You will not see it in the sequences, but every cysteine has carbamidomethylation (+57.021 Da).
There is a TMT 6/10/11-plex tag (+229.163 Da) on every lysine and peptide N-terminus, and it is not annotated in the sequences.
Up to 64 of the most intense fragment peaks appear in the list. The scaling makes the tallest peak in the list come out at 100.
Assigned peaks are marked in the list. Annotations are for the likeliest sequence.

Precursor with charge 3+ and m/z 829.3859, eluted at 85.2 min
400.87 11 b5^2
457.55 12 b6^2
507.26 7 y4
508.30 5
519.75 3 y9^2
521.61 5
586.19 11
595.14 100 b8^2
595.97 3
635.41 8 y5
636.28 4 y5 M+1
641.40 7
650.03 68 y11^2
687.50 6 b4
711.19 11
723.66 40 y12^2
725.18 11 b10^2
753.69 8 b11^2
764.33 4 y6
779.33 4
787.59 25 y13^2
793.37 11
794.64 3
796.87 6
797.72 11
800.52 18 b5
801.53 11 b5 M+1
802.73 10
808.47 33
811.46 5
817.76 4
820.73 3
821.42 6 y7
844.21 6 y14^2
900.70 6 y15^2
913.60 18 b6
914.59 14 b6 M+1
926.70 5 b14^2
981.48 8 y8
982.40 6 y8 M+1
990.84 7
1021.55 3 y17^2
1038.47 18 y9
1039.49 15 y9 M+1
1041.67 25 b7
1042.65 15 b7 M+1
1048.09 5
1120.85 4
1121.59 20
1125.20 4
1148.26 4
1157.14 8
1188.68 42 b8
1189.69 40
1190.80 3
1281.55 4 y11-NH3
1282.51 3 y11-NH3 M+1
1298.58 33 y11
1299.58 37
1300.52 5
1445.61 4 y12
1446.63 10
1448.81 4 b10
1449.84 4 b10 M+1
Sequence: NTQNLLQM(ox)PYGCGEQNM(ox)AR
ID confidence: 99%
Next best: none
Formula: C98[13C]4H165N30[15N]O35S3
Bonds covered: 12 of 18
From protein: Alpha-2-macroglobulin (A2M, Q7SIH1)
Protein's organism: Bos taurus
Observed mass: 2485.136 Da
Order taken from the database: N1-T2, Q3-N4, P9-Y10, N16-R19

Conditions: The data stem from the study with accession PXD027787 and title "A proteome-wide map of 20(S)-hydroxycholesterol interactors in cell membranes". Species: Mus musculus. Sample conditions: strain: NIH3T3; material: cell lysate; extract: biotinylated 20(S)-hydroxycholesterol probe pulldown; method: TMT6plex labelling, real-time search. Proteins were digested with trypsin. Acquired with CID fragmentation. Low-resolution MS/MS; allow 0.5 m/z on fragment masses.